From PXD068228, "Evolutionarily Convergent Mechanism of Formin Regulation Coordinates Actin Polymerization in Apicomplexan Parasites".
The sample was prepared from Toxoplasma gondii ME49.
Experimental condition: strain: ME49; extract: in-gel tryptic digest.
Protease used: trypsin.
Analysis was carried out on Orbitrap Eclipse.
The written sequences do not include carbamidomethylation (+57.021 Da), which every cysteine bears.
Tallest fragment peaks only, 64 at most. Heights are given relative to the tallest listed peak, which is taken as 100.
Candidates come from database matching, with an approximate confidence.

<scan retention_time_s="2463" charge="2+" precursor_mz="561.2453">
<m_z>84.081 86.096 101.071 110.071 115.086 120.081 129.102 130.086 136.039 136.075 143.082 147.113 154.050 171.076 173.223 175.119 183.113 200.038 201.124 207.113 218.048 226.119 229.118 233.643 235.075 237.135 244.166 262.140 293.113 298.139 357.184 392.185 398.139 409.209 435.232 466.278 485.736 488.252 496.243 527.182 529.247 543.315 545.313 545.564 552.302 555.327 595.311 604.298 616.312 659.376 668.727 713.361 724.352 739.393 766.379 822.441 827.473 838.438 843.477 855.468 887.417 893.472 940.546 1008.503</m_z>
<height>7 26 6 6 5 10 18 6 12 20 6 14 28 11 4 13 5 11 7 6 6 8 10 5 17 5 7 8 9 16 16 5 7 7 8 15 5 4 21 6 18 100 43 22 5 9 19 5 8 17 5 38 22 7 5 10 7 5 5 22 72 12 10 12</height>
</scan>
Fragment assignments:
y7	887.417
y6	724.352
y4	496.243
imm(Y)	136.075
y5	595.311
y1-H2O	129.102
prec-CH4SO++	529.247
b2	235.075
y1	147.113
b2-CH4SO	171.076
imm(F)	120.081
y2	262.140
imm(K-NH3)	84.081
y3	409.209
b3	398.139
y1-NH3	130.086
b4	527.182
y3-NH3	392.185
Candidate: SM(ox)YEVSFDK
Estimated confidence: 0.99
Mods: oxidation on M2
Calculated mass: 1120.4747 Da
Explained intensity: 33%
Bond coverage: 7 of 8
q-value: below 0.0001
Protein: Eukaryotic porin, putative (TGME49_218280, A0A125YIH2)
Position in protein: 277-285
Protein's organism: Toxoplasma gondii
Precursor neutral mass: 1120.476 Da
Order taken from the database: S1-M2